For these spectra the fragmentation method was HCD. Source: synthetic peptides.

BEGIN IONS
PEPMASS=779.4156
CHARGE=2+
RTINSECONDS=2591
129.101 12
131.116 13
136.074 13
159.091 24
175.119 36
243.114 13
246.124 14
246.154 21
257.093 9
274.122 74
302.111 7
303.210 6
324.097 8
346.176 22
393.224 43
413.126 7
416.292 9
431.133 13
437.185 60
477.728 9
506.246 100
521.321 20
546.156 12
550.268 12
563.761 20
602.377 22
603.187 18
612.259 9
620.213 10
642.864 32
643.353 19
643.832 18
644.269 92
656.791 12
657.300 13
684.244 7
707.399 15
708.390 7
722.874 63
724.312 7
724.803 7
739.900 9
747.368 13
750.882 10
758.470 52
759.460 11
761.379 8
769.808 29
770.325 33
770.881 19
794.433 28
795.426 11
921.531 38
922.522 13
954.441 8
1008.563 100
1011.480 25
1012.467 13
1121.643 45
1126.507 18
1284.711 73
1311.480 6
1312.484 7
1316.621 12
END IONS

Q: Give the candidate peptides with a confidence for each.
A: IC[Carbamidomethyl]YLSYGVWLKR
P(correct): 99%
Runners-up: none close

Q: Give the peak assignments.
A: y1 = 175.119, y2 = 303.210, y4 = 602.377, y6 = 758.470, y7 = 921.531, y8 = 1008.563, y9 = 1121.643, y10 = 1284.711, y10^2+ = 642.864, y11^2+ = 722.874, b2 = 274.122, b3 = 437.185, b4 = 550.268, a2 = 246.124, imm Y = 136.074, imm W = 159.091

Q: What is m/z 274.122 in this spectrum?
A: You are looking at b2 at m/z 274.122, which corresponds to the first 2 residues (IC), charge 1+.